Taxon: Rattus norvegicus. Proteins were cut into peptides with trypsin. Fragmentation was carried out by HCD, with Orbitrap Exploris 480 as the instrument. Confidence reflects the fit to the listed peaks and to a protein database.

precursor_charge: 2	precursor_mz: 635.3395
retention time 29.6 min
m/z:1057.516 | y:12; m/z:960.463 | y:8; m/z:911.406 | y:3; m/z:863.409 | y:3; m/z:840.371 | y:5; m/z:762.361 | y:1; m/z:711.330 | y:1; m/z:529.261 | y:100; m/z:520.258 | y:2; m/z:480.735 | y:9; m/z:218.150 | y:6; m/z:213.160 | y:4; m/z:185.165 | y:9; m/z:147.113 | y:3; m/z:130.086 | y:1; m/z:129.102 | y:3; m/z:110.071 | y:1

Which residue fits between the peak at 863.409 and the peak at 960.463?
gap=97.054; residue=proline (P); residue mass=97.053

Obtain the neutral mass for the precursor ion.
The expression (m/z − 1.00728) × 2 evaluates to 1268.664 Da.

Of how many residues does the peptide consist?
It has 12 residues.

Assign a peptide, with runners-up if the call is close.
VIPPTGQTEEAK
ID confidence: confident
Other contenders: none

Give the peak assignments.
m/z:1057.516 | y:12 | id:y10; m/z:960.463 | y:8 | id:y9; m/z:911.406 | y:3 | id:unknown; m/z:863.409 | y:3 | id:y8; m/z:840.371 | y:5 | id:unknown; m/z:762.361 | y:1 | id:y7; m/z:711.330 | y:1 | id:unknown; m/z:529.261 | y:100 | id:y10++; m/z:520.258 | y:2 | id:y10-H2O++; m/z:480.735 | y:9 | id:y9++; m/z:218.150 | y:6 | id:y2; m/z:213.160 | y:4 | id:b2; m/z:185.165 | y:9 | id:a2; m/z:147.113 | y:3 | id:y1; m/z:130.086 | y:1 | id:y1-NH3; m/z:129.102 | y:3 | id:y1-H2O; m/z:110.071 | y:1 | id:unknown

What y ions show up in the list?
y1, y2, y7, y8, y9 and y10.

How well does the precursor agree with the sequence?
+2.5 ppm, based on a calculated m/z of 635.3379.

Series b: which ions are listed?
b2.